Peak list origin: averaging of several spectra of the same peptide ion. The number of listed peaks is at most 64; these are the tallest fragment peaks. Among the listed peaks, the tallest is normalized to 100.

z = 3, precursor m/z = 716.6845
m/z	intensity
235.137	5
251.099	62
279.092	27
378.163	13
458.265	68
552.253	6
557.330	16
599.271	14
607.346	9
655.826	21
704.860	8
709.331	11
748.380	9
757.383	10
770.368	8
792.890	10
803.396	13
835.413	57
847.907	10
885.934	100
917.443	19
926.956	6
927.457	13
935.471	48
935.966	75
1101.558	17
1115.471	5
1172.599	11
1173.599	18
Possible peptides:
* DYVTSSSVHAALNDMVPSVR: firm
What each peak is: 458.265: y4 | 557.330: y5 | 803.396: y7 | 917.443: y8 | 1101.558: y10 | 1172.599: y11 | 704.860: y13 2+ | 748.380: y14 2+ | 835.413: y16 2+ | 885.934: y17 2+ | 935.471: y18 2+ | 279.092: b2 | 378.163: b3 | 926.956: y18-NH3 2+ | 251.099: a2 | 927.457: y18-NH3 2+ isotope | 935.966: y18 2+ isotope

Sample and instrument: Sample origin: Zea mays. The technique used to fragment the peptides was CID.